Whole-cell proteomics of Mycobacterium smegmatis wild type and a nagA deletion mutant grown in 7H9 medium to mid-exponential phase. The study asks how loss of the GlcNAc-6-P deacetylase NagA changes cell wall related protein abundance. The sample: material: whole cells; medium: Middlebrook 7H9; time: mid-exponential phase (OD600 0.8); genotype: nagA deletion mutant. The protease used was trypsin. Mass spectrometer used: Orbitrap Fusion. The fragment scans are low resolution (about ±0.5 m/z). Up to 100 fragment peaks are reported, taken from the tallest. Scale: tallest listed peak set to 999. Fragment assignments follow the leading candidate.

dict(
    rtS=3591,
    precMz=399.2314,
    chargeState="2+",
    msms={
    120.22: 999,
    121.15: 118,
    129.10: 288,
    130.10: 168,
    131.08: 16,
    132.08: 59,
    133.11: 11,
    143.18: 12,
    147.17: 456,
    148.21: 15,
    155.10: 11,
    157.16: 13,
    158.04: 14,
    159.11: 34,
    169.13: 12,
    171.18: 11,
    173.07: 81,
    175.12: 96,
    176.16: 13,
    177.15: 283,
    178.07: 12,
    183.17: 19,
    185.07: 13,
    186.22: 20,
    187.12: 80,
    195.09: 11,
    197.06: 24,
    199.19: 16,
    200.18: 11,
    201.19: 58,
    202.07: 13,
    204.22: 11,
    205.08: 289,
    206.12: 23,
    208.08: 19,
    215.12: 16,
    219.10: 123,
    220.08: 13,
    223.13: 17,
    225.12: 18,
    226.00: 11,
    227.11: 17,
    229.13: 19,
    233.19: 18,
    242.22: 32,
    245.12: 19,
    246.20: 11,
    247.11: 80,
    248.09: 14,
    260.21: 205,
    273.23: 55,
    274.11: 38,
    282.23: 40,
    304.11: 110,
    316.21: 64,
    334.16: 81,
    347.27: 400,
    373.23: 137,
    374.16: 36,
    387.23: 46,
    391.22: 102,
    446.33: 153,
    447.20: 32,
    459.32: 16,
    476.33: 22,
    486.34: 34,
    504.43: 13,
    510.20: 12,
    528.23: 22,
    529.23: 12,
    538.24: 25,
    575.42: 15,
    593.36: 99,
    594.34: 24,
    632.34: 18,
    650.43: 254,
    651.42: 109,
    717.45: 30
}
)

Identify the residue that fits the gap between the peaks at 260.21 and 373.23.
Spacing 113.02 -> leucine or isoleucine (L/I), residue mass 113.08.

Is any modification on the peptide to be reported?
No reportable modification.

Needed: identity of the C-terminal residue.
Residue: lysine (K).

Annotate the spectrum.
- 147.17: y1+
- 260.21: y2+
- 373.23: y3+
- 593.36: y5+
- 205.08: b2+
- 538.24: b5+
- 129.10: y1-H2O+
- 242.22: y2-H2O+
- 187.12: b2-H2O+
- 177.15: a2+
- 120.22: Imm-F
- 374.16: y3+ isotope
- 594.34: y5+ isotope

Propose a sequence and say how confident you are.
GFGYLLK - good, 95%

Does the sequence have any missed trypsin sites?
No site was missed.

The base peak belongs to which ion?
The signal at m/z 120.22 corresponds to Imm-F, namely the immonium ion of phenylalanine.

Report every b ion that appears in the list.
b2 and b5.

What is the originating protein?
Two-component system response regulator (MSMEG_4969, A0R232), residues 101 to 107.